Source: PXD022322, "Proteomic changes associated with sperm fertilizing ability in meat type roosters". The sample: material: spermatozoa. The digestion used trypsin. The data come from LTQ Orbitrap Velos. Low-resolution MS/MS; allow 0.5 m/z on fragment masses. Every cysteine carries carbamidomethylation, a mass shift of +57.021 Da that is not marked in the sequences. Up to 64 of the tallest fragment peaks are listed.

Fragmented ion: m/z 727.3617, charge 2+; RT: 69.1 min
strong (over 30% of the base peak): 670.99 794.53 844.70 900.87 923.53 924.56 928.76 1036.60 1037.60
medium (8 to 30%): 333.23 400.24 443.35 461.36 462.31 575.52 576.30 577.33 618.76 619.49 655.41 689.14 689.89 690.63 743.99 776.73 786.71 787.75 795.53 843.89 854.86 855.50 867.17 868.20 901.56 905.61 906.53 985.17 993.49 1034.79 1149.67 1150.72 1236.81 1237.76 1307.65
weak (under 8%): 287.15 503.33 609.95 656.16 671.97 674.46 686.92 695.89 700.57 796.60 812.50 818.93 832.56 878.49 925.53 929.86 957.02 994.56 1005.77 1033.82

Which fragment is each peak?
333.23	y2 +WK
461.36	y3 +K
576.30	y4 +D
794.53	y6 +AF
923.53	y7 +E
1036.60	y8 +I
1149.67	y9 +L
575.52	y9^2
1236.81	y10 +S
878.49	b8
993.49	b9 +D
1307.65	b11 +KW
443.35	y3-H2O
905.61	y7-H2O
609.95	y10-H2O^2
287.15	b3-H2O
400.24	b4-H2O
503.33	a5
795.53	y6 13C
924.56	y7 13C
994.56	b9 13C
1037.60	y8 13C
1150.72	y9 13C
1237.76	y10 13C

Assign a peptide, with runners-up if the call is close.
GCSLIEAFDKWK
Conf.: 0.99

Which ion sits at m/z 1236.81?
The m/z 1236.81 peak is y10, meaning the last 10 residues (SLIEAFDKWK), charge 1+.

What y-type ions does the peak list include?
y2, y3, y4, y6, y7, y8, y9 and y10.

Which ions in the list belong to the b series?
b8, b9 and b11.

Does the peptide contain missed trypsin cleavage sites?
missed=1; after K10.